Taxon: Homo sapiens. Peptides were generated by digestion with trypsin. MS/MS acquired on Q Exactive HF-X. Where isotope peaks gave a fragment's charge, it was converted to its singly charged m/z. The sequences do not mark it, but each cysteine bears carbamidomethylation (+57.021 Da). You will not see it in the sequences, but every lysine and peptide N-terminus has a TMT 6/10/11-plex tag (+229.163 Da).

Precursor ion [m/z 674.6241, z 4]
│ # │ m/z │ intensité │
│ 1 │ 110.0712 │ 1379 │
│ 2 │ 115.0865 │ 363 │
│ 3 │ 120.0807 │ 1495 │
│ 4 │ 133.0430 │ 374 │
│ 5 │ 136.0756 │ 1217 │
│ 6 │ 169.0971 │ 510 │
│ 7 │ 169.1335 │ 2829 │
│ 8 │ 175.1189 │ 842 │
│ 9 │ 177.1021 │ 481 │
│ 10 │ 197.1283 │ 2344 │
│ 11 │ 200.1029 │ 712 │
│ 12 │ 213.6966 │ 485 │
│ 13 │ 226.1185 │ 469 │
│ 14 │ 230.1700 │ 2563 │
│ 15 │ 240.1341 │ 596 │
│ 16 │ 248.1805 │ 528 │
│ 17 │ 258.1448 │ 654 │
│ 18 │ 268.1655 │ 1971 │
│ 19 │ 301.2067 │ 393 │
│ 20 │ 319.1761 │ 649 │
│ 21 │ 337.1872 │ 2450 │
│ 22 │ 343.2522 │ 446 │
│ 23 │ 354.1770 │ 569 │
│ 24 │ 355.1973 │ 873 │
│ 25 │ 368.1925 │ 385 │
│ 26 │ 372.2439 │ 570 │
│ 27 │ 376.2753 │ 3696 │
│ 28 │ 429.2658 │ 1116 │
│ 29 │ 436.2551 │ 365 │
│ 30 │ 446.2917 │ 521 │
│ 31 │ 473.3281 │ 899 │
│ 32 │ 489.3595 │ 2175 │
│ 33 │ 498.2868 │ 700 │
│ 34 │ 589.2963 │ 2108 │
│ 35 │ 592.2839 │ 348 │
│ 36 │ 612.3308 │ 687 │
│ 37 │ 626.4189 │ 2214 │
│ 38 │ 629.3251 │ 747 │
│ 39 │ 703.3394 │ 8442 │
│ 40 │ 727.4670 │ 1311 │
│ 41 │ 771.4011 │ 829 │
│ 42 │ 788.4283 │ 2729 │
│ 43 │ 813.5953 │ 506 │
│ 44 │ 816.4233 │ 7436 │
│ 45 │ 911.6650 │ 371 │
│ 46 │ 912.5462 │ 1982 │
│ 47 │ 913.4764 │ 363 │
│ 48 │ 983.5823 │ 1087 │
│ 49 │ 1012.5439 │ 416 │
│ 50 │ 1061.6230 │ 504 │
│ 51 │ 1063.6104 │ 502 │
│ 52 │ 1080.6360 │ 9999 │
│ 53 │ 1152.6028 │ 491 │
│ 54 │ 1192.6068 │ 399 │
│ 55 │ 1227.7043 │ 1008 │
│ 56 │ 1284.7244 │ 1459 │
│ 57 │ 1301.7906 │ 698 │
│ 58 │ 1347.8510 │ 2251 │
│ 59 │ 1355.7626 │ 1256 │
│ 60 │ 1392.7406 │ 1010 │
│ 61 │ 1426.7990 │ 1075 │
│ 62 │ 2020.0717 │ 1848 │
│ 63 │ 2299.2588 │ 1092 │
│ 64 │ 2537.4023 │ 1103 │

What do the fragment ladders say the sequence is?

The precursor, m/z 674.6241 with charge state 4+, has neutral mass 2694.467 Da.

y ions read from the C-terminal end; the starting point is water plus a proton (19.018):
y1 376.2753: +357.2575 = K(+229.16)
y2 489.3595: +113.0842 = L/I
y3 626.4189: +137.0594 = H
y4 727.4670: +101.0481 = T
y6 912.5462: +185.0792 = maybe A + N, or G + Q; order not shown
y7 983.5823: +71.0361 = A
y8 1080.6360: +97.0537 = P
y9 1227.7043: +147.0683 = F
y10 1284.7244: +57.0201 = G
y11 1355.7626: +71.0382 = A
y12 1426.7990: +71.0364 = A
Step from the final y ion to the whole peptide (MH+): 1268.68 = residues left unassigned

Beginning at a proton (1.007), read the b ions from the N-terminus:
b1 301.2067: +300.1994 = A with the terminal +229.16
b2 372.2439: +71.0372 = A
b3 429.2658: +57.0219 = G
b4 589.2963: +160.0305 = C(+57.02)
b5 703.3394: +114.0431 = N
b6 816.4233: +113.0839 = L/I
b7 913.4764: +97.0531 = P
b8 1012.5439: +99.0675 = V

From b 1012.5439, y 1426.7990 and the neutral mass: 257.14 = maybe R + T; order not shown

What the steps support is AAGCNLPV<257.14>AAGFPA<185.0792>THLK; they leave the rest open. Leu and Ile weigh the same, so both are written L.

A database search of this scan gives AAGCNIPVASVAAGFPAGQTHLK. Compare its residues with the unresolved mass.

ASV accounts for the 257.14 gap (calc. 257.138).
GQ accounts for the 185.0792 gap (calc. 185.080).
Calculated mass 2694.468 Da; observed 2694.467 Da.

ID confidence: secure
Ions assigned:
m/z 376.2753: y(1) +K
m/z 489.3595: y(2) +L
m/z 626.4189: y(3) +H
m/z 727.4670: y(4) +T
m/z 912.5462: y(6) +GQ
m/z 983.5823: y(7) +A
m/z 1080.6360: y(8) +P
m/z 1227.7043: y(9) +F
m/z 1284.7244: y(10) +G
m/z 1355.7626: y(11) +A
m/z 1426.7990: y(12) +A
m/z 301.2067: b(1) +A
m/z 372.2439: b(2) +A
m/z 429.2658: b(3) +G
m/z 589.2963: b(4) +C
m/z 703.3394: b(5) +N
m/z 816.4233: b(6) +I
m/z 913.4764: b(7) +P
m/z 1012.5439: b(8) +V
m/z 1063.6104: y(8)-NH3
m/z 1152.6028: b(10)-H2O
m/z 788.4283: a(6)
m/z 169.0971: internal PA
m/z 169.1335: internal PV-CO
m/z 197.1283: internal PV
m/z 200.1029: internal AAG
m/z 226.1185: internal PAG
m/z 240.1341: internal VAS-H2O
m/z 258.1448: internal VAS
m/z 268.1655: internal PVA
m/z 354.1770: internal PAGQ
m/z 355.1973: internal PVAS
m/z 592.2839: internal PAGQTH
m/z 110.0712: H immonium
m/z 120.0807: F immonium
m/z 133.0430: C(cam) immonium
m/z 230.1700: whole tag